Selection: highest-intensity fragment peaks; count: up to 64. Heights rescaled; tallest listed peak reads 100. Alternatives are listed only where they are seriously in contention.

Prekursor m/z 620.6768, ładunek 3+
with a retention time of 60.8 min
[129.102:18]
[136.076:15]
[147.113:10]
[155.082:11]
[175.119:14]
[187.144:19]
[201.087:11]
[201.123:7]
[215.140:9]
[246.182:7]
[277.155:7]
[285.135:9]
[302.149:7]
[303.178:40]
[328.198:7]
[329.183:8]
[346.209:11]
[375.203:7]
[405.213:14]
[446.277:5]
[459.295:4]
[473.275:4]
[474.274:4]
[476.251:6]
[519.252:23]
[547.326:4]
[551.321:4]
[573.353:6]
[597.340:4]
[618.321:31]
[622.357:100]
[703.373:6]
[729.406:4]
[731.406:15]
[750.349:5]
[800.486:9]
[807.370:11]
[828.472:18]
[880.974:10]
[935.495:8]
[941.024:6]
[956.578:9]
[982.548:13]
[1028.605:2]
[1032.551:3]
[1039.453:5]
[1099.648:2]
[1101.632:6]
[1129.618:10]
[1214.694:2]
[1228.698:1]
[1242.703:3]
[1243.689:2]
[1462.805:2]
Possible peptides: {"VGLYRPAAPGFLVTDQR": "99%"}
PTMs: none; Mass error: +1.7 ppm; Share of listed intensity explained: 39%; Cleavages seen: 9 of 16; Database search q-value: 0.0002; Protein match: Disks large-associated protein 5 (Dlgap5, Q8K4R9); Taxon: Mus musculus; Observed mass: 1859.009 Da; Order not shown by the fragments: G2-A8, T14-D15
Explained peaks: 129.10 (a2), 136.08 (immonium Y), 175.12 (y1), 302.15 (int. PGF), 303.18 (y2), 519.25 (y4), 618.32 (y5), 731.41 (y6), 828.47 (b8), 880.97 (y16 2+), 935.50 (y8), 982.55 (b10), 1032.55 (y9), 1129.62 (b11), 1242.70 (b12)

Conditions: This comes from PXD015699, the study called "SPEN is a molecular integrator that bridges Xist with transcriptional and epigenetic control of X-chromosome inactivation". The biological source of the sample is Mus musculus. Conditions of this sample: material: nuclear extract; extract: GFP-trap immunoprecipitate. The peptides come from proteins digested with trypsin. The spectra come from Q Exactive HF-X, and fragmentation was by HCD.